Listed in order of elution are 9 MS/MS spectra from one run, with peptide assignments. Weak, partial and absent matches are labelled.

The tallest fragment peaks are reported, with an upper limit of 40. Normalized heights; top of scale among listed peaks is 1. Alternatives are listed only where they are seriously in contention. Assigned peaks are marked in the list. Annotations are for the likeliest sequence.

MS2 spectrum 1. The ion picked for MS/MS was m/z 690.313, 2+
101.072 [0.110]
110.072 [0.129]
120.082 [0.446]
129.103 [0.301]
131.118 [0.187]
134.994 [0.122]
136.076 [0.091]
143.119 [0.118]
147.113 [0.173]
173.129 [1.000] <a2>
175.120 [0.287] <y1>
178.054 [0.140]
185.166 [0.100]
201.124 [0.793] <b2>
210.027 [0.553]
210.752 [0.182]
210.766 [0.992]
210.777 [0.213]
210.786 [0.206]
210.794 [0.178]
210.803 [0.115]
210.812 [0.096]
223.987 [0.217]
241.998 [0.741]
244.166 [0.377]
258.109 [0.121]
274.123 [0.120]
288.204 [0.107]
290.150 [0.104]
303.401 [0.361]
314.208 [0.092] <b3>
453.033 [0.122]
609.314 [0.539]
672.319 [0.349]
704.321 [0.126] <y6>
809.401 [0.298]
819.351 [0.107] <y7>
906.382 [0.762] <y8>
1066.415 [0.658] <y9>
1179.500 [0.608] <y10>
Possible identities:
- TVLC(+57.02)SDEEEAAR [confident, 99%]

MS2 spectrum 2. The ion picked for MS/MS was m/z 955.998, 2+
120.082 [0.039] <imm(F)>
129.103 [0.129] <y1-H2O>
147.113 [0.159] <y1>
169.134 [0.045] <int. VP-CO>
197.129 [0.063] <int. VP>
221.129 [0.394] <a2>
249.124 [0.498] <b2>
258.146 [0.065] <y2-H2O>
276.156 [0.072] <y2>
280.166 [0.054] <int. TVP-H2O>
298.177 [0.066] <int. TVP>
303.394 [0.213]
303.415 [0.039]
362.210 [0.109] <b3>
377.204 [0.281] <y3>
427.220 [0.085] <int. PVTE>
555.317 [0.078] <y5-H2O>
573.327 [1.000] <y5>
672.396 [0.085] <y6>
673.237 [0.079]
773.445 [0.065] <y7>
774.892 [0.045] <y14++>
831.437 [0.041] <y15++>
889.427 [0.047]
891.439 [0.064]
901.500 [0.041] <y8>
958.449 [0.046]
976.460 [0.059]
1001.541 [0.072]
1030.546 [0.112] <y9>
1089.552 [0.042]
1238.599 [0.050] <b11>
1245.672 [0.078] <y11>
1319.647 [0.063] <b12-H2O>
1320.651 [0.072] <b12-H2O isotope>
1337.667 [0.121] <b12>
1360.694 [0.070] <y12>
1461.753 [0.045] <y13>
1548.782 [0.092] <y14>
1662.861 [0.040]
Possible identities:
- TFISTDSKEQTVPVTEK with an M+1 precursor [confident, 99%]

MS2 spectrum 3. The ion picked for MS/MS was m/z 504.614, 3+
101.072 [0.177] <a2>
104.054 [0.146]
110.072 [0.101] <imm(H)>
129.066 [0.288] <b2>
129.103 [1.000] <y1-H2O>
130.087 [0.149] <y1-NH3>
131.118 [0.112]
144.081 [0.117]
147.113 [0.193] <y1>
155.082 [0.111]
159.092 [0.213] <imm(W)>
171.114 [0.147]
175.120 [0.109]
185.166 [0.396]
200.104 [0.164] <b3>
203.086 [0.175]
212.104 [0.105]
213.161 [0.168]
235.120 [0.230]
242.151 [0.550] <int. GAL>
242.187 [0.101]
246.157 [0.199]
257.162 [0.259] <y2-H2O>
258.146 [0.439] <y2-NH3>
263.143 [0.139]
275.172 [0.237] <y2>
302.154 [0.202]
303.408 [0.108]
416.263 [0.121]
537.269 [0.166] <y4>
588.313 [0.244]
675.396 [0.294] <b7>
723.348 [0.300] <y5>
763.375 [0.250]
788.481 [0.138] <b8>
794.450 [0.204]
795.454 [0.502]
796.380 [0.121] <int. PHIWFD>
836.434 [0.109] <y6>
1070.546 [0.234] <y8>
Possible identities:
- AGALKPHIWFDQK with an M+1 precursor [confident, 99%]

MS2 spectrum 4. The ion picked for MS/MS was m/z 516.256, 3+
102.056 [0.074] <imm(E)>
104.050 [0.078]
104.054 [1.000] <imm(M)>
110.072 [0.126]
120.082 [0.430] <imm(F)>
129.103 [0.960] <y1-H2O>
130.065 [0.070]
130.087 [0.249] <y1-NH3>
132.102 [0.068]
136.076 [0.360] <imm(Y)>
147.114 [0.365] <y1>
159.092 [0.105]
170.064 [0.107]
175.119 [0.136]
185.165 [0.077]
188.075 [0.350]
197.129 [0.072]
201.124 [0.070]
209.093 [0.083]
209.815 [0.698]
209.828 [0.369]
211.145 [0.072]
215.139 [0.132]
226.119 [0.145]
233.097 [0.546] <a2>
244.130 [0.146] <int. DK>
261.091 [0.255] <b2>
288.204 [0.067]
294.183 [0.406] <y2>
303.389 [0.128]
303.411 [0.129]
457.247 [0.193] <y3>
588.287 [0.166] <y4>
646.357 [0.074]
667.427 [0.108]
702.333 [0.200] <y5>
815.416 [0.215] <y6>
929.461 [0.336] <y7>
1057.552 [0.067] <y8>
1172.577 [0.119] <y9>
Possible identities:
- MELDKNLNMYFK with an M+1 precursor [confident, 99%]

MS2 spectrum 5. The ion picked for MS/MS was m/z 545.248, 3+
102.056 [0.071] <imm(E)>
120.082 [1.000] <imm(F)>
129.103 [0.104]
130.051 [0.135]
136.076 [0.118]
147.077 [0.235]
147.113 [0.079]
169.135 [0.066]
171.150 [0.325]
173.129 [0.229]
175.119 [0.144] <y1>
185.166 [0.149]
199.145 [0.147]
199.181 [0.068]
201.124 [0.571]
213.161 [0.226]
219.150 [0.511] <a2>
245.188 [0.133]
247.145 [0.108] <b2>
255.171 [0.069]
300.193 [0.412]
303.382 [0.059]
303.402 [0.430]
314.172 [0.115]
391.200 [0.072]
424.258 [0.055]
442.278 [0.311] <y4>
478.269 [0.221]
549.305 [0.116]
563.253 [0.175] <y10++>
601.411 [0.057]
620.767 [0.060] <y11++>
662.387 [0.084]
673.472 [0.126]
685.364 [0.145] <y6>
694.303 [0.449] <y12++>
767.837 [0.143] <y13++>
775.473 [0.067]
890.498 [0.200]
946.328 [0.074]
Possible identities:
- VFFDMTADNEPLGR with a sodium ion in place of a proton (+21.982 Da); the site is not settled [probable, 90%]

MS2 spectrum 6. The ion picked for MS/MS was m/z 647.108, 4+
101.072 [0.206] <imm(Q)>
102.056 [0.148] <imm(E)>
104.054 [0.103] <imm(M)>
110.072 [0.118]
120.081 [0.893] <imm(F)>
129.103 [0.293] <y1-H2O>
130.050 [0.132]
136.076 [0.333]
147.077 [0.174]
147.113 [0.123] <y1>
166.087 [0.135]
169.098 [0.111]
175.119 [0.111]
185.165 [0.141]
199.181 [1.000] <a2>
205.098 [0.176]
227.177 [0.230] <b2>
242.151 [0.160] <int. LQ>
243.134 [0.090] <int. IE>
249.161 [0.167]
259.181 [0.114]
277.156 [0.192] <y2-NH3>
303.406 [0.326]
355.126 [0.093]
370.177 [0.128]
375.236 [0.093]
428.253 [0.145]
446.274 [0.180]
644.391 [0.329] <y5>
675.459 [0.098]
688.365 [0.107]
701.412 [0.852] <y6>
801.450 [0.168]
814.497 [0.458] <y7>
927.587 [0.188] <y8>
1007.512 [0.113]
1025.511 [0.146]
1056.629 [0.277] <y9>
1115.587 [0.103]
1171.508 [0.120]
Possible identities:
- LLQNEVLSRDDMIELLGPRPFK with an M+2 precursor [likely, 70%]
- LLQN(+0.98)EVLSRDDMIELLGPRPFK with an M+1 precursor [unlikely, 20%]
Deamidation and a 13C precursor both add about 1 Da.

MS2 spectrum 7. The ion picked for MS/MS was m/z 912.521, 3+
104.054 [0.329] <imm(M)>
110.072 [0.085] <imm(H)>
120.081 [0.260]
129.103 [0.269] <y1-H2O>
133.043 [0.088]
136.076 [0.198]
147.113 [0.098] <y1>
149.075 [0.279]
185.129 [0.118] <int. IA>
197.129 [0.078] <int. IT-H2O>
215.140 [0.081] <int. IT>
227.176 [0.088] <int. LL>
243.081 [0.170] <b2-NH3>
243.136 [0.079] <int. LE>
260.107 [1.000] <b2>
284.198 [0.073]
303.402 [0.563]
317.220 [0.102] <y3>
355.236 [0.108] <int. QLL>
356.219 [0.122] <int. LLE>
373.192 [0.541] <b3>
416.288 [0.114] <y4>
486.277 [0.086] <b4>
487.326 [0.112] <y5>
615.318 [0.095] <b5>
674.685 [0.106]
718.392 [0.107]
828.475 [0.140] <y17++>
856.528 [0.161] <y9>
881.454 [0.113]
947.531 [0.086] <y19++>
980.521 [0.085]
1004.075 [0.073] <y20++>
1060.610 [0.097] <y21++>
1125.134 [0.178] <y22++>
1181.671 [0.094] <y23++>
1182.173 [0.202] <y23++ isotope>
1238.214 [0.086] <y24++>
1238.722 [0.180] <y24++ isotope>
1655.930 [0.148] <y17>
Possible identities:
- MQLLEIITHPGTSKDTIAQAVAVGLK with an M+1 precursor [probable, 90%]

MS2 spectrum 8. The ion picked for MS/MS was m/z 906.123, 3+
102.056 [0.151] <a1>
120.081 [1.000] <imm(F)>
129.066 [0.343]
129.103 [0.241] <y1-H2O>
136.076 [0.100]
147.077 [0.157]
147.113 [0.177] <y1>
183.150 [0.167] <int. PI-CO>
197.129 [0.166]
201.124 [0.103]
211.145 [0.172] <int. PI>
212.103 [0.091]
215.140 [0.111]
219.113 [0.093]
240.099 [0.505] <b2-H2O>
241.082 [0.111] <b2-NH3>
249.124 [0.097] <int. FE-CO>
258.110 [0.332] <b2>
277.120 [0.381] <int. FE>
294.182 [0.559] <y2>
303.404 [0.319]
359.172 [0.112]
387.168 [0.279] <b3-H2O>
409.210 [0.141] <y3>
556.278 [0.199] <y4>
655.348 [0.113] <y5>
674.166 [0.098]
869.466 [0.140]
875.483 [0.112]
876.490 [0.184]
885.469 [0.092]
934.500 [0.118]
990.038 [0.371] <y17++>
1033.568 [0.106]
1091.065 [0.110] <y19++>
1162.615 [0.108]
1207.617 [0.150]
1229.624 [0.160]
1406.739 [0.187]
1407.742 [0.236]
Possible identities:
- EQFESDPILVFRPGETDVVFDFK with an M+2 precursor [probable, 90%]

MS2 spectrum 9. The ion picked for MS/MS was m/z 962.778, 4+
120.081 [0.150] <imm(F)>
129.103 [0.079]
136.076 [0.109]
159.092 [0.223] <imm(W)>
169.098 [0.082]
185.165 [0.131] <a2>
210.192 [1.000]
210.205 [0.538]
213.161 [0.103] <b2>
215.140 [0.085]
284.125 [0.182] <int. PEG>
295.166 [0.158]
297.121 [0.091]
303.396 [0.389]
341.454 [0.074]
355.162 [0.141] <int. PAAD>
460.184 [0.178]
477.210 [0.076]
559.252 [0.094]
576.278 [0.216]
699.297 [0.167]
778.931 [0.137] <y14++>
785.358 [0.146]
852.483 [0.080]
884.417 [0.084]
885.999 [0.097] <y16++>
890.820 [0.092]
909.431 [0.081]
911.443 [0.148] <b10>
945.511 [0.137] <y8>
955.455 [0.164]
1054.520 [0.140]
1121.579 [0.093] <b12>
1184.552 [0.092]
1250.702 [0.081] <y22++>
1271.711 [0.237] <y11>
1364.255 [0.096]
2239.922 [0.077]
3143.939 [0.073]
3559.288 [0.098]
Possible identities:
- VLPAADGGTEPLPEGLFWLLLTGEVPTKSQVQQLSR with an M+1 precursor [possible, 60%]

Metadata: The specimen is from Drosophila melanogaster. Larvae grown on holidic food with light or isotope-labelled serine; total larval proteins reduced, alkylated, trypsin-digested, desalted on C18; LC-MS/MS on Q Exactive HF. Proteins were proteolysed with trypsin. Fragmentation mode: HCD.